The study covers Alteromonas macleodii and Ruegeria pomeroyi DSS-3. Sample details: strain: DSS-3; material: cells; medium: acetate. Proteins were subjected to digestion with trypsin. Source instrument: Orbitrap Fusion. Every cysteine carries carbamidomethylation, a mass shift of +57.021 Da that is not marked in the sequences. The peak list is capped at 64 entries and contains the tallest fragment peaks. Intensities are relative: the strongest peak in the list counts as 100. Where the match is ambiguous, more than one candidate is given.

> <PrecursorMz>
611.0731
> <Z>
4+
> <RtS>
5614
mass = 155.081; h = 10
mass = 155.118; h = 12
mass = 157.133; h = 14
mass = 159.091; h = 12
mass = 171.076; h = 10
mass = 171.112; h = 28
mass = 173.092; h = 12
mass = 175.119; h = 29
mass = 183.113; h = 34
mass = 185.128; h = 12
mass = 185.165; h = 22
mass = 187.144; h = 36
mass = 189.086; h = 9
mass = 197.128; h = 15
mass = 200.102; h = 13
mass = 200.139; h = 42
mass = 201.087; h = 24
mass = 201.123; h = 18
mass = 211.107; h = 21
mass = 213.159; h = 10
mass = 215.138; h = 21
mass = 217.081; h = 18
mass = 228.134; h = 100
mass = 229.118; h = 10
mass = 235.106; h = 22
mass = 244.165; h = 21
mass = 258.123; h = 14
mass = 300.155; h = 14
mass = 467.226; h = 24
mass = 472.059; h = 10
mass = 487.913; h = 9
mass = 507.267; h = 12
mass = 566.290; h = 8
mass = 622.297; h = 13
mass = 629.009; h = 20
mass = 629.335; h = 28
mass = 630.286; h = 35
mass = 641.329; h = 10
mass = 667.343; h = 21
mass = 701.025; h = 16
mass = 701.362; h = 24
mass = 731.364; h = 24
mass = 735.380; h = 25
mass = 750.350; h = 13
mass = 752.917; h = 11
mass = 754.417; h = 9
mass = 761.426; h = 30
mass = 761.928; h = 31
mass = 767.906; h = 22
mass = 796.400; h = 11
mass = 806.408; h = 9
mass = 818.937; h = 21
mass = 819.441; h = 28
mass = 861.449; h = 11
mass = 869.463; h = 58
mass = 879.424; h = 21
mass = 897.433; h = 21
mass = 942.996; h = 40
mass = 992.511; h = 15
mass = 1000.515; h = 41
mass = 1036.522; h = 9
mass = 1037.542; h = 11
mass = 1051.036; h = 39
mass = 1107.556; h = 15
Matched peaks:
y13++ 761.426
y14++ 818.937
y15++ 869.463
y16++ 942.996
y17++ 1000.515
y17+++ 667.343
y18++ 1051.036
y18+++ 701.025
b2 228.134
y3-NH3++ 173.092
y13-NH3++ 752.917
b2-NH3 211.107
a2 200.139
y18+++ M+1 701.362
y13++ M+1 761.928
y14++ M+1 819.441
Interpretation: INITDFTDQSLRPVPRPENTK [good]
PTMs: none | Monoisotopic mass: 2440.2710 Da | Precursor error: -3.2 ppm | Intensity explained: 40% | Bonds covered: 7 of 20 | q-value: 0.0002 | Protein match: ABC transporter, permease protein (SPO3815, Q5LLV6) | Location: 1015-1035 | Organism: Ruegeria pomeroyi
Likely co-fragmented peptide: ISDKHPGAMVLGCDQVLDFQGR [z=4] - y1 175.119, b2 201.123, y4 507.267, y5 622.297, b7 735.380, b8 806.408, b10 1036.522